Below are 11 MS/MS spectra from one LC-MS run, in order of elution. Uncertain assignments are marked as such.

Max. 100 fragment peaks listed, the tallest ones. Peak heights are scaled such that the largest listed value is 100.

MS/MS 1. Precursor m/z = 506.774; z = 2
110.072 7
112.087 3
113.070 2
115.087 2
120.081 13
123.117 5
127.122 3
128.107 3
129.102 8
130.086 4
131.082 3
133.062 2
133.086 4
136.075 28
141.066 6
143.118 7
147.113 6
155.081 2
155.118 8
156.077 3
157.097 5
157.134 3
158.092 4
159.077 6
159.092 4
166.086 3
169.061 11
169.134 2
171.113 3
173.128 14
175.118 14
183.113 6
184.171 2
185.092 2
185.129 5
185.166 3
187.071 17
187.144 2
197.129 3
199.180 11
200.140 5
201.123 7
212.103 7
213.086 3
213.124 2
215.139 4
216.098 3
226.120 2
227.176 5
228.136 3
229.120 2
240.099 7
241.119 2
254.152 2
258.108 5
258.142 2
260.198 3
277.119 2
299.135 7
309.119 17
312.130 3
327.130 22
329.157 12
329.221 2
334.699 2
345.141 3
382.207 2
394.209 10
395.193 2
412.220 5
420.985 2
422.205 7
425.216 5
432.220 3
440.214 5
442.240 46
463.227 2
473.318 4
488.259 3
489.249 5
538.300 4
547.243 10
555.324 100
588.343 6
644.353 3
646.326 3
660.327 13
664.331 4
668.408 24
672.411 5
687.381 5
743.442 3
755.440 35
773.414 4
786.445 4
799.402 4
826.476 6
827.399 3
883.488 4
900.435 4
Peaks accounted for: {"y1+": 175.118, "y3+": 329.157, "y4+": 442.240, "y5+": 555.324, "y6+": 668.408, "y7+": 755.440, "y8+": 826.476, "b2+": 187.071, "b3+": 258.108, "b4+": 345.141, "y1-NH3+": 158.092, "y3-NH3+": 312.130, "y4-NH3+": 425.216, "y5-NH3+": 538.300, "b2-H2O+": 169.061, "b3-H2O+": 240.099, "b4-H2O+": 327.130, "b5-H2O+": 440.214, "a2+": 159.077, "SI-CO internal": 173.128, "SI-H2O internal": 183.113, "IL-CO internal": 199.180, "SI internal": 201.123, "GAS internal": 216.098, "IL internal": 227.176, "Imm-R-NH3": 112.087}
Likeliest peptide: EGASILLD[Dehydrated]GR
Match confidence: fairly high
Calculated monoisotopic mass: 1011.5349 Da | Explained intensity: 53% | Bonds covered: 7 of 9 | Order not shown by the fragments: E1-G2, D8-G9

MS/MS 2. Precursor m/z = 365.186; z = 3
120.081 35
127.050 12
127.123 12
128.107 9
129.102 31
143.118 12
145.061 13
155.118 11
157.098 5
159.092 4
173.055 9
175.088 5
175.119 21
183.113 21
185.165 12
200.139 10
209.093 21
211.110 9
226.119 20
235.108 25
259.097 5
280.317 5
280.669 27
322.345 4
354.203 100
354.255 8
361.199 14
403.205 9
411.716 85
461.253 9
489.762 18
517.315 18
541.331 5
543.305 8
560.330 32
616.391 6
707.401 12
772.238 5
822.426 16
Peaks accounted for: {"y1+": 175.119, "y2+": 361.199, "y4+": 560.330, "y4++": 280.669, "y5+": 707.401, "y5++": 354.203, "y6+": 822.426, "y6++": 411.716, "y7++": 461.253, "y8++": 489.762, "b2+": 173.055, "y4-NH3+": 543.305, "y6-NH3++": 403.205, "a2+": 145.061, "GV-CO internal": 129.102, "GV internal": 157.098, "GK[Methyl] internal": 200.139, "Imm-F": 120.081, "Imm-W": 159.092}
Likeliest peptide: DGVDFGK[Methyl]WR
Match confidence: fairly high
Calculated monoisotopic mass: 1092.5352 Da | Explained intensity: 67% | Bonds covered: 7 of 8 | Order not shown by the fragments: G6-K7

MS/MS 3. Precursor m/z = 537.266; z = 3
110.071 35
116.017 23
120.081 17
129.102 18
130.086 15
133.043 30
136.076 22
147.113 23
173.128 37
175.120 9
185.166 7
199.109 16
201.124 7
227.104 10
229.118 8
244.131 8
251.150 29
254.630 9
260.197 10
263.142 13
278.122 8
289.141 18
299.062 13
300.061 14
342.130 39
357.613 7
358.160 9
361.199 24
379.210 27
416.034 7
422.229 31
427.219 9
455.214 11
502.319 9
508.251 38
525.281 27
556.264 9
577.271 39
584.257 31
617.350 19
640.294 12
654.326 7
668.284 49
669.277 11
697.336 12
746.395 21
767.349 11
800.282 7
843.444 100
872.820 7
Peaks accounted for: {"y1+": 147.113, "y2+": 260.197, "y4+": 502.319, "y5+": 617.350, "y6+": 746.395, "y7+": 843.444, "y7++": 422.229, "b2+": 251.150, "b3+": 379.210, "b4+": 508.251, "b4++": 254.630, "b5+": 668.284, "b6+": 767.349, "y1-H2O+": 129.102, "y1-NH3+": 130.086, "b3-H2O+": 361.199, "PE-CO internal": 199.109, "DL-CO internal": 201.124, "PE internal": 227.104, "DL internal": 229.118, "PED internal": 342.130, "EDL internal": 358.160, "PEDL internal": 455.214, "PEDLE internal": 584.257, "PEDLEL internal": 697.336, "Imm-H": 110.071, "Imm-C(cam)": 133.043}
Likeliest peptide: HIQEC[Carbamidomethyl]VPEDLELK
Match confidence: high
Calculated monoisotopic mass: 1608.7818 Da | Explained intensity: 66% | Bonds covered: 10 of 12 | Order not shown by the fragments: H1-I2, L10-E11

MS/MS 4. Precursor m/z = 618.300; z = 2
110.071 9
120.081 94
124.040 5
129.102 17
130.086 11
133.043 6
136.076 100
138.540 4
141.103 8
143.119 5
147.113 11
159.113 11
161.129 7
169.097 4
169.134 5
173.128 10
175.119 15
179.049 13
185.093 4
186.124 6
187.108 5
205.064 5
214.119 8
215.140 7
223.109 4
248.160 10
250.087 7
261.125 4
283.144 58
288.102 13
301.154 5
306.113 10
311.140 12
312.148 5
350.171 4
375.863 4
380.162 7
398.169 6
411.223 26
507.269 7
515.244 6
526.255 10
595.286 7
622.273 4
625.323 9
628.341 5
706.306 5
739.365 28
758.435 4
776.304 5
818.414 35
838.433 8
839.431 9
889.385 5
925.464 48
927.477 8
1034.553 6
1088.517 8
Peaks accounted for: none made
Likeliest peptide: unidentified

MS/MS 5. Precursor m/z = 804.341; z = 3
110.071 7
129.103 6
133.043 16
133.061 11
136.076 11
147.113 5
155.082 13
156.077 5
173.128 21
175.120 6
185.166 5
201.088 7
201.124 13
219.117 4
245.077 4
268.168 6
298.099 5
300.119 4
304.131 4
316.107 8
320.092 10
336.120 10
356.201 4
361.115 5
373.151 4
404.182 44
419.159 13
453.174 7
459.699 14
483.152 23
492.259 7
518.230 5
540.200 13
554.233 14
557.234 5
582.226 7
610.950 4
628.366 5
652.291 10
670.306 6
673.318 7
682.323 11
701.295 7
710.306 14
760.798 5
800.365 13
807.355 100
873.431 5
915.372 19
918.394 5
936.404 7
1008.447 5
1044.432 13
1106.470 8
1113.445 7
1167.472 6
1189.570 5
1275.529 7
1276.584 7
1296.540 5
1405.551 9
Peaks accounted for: none made
Likeliest peptide: not identified

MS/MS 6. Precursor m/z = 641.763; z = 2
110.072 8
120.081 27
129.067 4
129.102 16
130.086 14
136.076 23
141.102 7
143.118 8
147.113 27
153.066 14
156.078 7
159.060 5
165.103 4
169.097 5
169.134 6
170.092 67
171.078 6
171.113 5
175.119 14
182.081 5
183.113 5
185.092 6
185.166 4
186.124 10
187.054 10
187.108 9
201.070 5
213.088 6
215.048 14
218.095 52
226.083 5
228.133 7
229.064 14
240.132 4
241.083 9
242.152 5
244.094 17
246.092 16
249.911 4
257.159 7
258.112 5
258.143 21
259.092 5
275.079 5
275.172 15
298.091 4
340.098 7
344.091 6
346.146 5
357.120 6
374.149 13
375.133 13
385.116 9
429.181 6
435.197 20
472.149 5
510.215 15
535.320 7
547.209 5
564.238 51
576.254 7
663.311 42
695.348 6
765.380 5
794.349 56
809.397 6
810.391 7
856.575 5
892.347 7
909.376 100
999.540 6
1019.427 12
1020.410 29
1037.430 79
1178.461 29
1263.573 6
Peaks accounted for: {"y1+": 175.119, "y3+": 435.197, "y4+": 564.238, "y5+": 663.311, "y6+": 794.349, "y7+": 909.376, "y8+": 1037.430, "b2+": 246.092, "b3+": 374.149, "y4-NH3+": 547.209, "y7-NH3+": 892.347, "y8-H2O+": 1019.427, "y8-NH3+": 1020.410, "y8-H2O++": 510.215, "b2-NH3+": 229.064, "b3-NH3+": 357.120, "b4-NH3+": 472.149, "a2+": 218.095, "QD internal": 244.094, "MQD internal": 375.133, "Imm-Y": 136.076}
Likeliest peptide: NMQDMVED[Dehydrated]YR
Match confidence: fairly high
Calculated monoisotopic mass: 1281.5118 Da | Explained intensity: 53% | Bonds covered: 7 of 9 | Order not shown by the fragments: N1-M2, D8-Y9

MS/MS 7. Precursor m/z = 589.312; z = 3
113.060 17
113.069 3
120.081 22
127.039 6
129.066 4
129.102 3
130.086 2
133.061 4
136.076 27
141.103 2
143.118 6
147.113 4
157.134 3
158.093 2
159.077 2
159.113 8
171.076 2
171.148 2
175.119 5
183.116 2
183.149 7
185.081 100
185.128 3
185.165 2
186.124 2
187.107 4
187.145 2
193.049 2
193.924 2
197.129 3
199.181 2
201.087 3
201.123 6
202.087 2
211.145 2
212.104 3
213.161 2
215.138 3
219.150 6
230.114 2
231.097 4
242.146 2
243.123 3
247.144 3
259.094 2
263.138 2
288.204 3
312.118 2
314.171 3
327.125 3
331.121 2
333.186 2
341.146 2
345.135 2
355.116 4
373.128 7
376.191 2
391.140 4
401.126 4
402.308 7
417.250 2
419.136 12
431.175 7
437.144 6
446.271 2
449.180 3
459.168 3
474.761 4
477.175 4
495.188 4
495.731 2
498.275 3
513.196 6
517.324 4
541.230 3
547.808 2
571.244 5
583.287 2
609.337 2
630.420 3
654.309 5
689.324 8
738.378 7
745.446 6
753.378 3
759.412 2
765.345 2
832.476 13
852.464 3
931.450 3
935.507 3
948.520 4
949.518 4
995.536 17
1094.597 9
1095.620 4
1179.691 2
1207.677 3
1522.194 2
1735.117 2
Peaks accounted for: {"y1+": 147.113, "y3+": 402.308, "y5+": 630.420, "y6+": 745.446, "y7+": 832.476, "y8+": 995.536, "y8++": 498.275, "y9++": 547.808, "b2+": 129.066, "b3+": 230.114, "y1-H2O+": 129.102, "y1-NH3+": 130.086, "b3-H2O+": 212.104, "b4-H2O+": 341.146, "b6-H2O+": 541.230, "b7-H2O+": 654.309, "b8-H2O+": 753.378, "EAI internal": 314.171, "TEEA internal": 431.175, "Imm-Y": 136.076}
Likeliest peptide: AGTEEAIVYSDIDLK[Methyl]K
Match confidence: fairly high
Calculated monoisotopic mass: 1764.9145 Da | Explained intensity: 23% | Bonds covered: 9 of 15 | Order not shown by the fragments: A1-G2, E4-I7, I12-D13, L14-K15

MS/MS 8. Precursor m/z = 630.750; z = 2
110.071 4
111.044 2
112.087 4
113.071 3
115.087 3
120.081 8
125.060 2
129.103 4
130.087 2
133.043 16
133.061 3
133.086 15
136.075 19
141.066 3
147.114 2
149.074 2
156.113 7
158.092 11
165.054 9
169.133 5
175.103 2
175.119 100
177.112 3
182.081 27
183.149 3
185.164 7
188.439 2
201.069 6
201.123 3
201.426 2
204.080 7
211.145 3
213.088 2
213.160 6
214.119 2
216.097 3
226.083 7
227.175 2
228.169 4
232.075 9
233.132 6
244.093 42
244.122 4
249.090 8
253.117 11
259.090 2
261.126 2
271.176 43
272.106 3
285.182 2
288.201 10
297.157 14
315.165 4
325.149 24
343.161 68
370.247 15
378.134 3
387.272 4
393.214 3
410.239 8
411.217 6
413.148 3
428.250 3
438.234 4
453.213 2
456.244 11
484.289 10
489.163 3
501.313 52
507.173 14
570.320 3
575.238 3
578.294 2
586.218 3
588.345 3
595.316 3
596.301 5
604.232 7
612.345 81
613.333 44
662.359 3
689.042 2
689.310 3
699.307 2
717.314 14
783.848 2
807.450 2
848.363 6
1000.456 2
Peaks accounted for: {"y1+": 182.081, "y2+": 253.117, "y3+": 413.148, "b2+": 249.090, "b3+": 378.134, "b4+": 507.173, "b5+": 604.232, "b6+": 717.314, "b7+": 848.363, "b4-H2O+": 489.163, "b5-H2O+": 586.218, "b6-H2O+": 699.307, "Imm-C(cam)": 133.043, "Imm-Y": 136.075}
Likeliest peptide: M[Oxidation]TEEPLMC[Carbamidomethyl]AY
Match confidence: fairly high
Calculated monoisotopic mass: 1259.4872 Da | Explained intensity: 15% | Bonds covered: 8 of 9 | Order not shown by the fragments: M1-T2

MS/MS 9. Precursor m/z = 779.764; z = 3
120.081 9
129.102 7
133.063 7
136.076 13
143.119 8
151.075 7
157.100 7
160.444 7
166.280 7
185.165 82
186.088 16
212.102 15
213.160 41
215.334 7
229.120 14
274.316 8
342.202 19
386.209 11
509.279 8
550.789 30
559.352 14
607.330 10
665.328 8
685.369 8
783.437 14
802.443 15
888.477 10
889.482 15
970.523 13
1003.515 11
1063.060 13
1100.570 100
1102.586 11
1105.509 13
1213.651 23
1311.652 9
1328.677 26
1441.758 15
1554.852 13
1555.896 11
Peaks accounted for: {"y5+": 559.352, "y8+": 802.443, "y9+": 889.482, "y10+": 1003.515, "y11+": 1100.570, "y11++": 550.789, "y12+": 1213.651, "y12++": 607.330, "y13+": 1328.677, "y14+": 1441.758, "y15+": 1554.852, "y20++": 970.523, "y22++": 1063.060, "b2+": 213.160, "b9+": 783.437, "y1-H2O+": 129.102, "y13-NH3+": 1311.652, "b6-NH3+": 509.279, "a2+": 185.165, "GQ internal": 186.088, "PN internal": 212.102, "LD internal": 229.120, "LLD internal": 342.202}
Likeliest peptide: LVGQGASAVLLDLPNSGGEAQAK[Methyl]K
Match confidence: very low

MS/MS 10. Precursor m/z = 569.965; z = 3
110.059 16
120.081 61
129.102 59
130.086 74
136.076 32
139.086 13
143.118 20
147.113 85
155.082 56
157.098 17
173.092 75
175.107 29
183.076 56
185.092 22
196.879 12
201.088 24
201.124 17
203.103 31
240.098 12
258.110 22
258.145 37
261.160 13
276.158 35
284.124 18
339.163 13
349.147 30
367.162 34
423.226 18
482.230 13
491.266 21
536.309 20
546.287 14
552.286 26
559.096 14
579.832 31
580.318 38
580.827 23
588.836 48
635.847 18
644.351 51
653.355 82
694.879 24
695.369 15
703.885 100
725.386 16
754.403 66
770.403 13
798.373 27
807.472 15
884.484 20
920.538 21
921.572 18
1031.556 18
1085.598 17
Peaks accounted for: {"y1+": 147.113, "y2+": 276.158, "y3+": 423.226, "y4+": 536.309, "y6+": 807.472, "y7+": 920.538, "y9++": 588.836, "y10++": 653.355, "y11++": 703.885, "y12++": 754.403, "b2+": 201.088, "y1-H2O+": 129.102, "y1-NH3+": 130.086, "y2-H2O+": 258.145, "y9-H2O++": 579.832, "y9-NH3++": 580.318, "y10-H2O++": 644.351, "y11-H2O++": 694.879, "y11-NH3++": 695.369, "b2-H2O+": 183.076, "b3-H2O+": 284.124, "a2+": 173.092, "TT-CO internal": 175.107, "TT-H2O internal": 185.092, "TT internal": 203.103, "EQ-H2O internal": 240.098, "EQ internal": 258.110, "LF internal": 261.160, "Imm-F": 120.081}
Likeliest peptide: EATTEQQLK[Methyl]ELFEK
Match confidence: low
Other candidates: EATTEQQLKE[Methyl]LFEK (very low)

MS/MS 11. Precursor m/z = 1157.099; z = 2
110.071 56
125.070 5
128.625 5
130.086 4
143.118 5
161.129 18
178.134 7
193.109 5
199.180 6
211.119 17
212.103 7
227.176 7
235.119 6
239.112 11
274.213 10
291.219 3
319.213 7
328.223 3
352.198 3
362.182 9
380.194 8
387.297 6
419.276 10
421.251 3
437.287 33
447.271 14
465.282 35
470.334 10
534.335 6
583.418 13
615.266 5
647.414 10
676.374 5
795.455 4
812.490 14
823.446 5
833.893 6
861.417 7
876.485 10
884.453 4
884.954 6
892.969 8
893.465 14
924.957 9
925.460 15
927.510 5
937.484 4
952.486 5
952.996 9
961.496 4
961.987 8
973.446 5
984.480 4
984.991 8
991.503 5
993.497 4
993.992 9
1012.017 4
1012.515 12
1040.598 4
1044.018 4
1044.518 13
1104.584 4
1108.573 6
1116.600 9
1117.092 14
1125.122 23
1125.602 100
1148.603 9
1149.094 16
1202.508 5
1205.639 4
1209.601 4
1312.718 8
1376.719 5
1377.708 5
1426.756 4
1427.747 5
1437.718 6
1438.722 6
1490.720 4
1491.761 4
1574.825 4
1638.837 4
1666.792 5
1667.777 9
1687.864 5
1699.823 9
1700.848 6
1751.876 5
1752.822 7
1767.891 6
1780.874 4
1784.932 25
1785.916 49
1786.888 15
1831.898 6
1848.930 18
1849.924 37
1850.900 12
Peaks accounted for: none made
Likeliest peptide: not identified

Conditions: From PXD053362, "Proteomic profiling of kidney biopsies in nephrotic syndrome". Sample from Homo sapiens. Conditions of this sample: material: laser-microdissected kidney biopsy tissue (FFPE); clinical group: idiopathic nephrotic syndrome. Digestion was done with trypsin. Spectra were acquired by HCD fragmentation; the instrument was Orbitrap Exploris 480.